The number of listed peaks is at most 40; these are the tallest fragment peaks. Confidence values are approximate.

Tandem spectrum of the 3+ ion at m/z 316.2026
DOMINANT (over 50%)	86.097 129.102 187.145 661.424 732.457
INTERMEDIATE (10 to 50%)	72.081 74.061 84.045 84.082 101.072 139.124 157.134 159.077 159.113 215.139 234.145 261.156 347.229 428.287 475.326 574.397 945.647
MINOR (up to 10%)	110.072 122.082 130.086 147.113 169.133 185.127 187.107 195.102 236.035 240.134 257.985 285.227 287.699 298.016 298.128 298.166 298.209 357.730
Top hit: TLASVKISK
Reliability: 0.99
Runners-up: none
PTMs: none | Calculated monoisotopic mass: 945.5859 Da | Error: +0.1 ppm | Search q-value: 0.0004 | Protein: Coatomer subunit alpha (COPA, P53621) | Residues: 482-490 | Protein's organism: Homo sapiens | Neutral mass: 945.586 Da | Stretches of unproven order: T1-L2
Peak assignments:
187.145	a2
86.097	L/I immonium
661.424	y6
732.457	y7
129.102	y1-H2O
74.061	y1++
72.081	V immonium
84.082	K-NH3 immonium
475.326	y4
574.397	y5
157.134	int(LA-CO)
347.229	y3
234.145	y2
159.113	int(SV-CO)
215.139	b2
159.077	int(AS)
428.287	int(SVKI)
185.127	int(LA)
147.113	y1
187.107	int(SV)
130.086	y1-NH3
287.699	y5++
357.730	y7-H2O++

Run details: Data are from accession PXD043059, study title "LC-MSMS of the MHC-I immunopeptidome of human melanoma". The sample comes from Homo sapiens. Recorded for this sample: extract: MHC class I immunoprecipitated peptides. No protease was added before measurement. Mass spectrometer: orbitrap.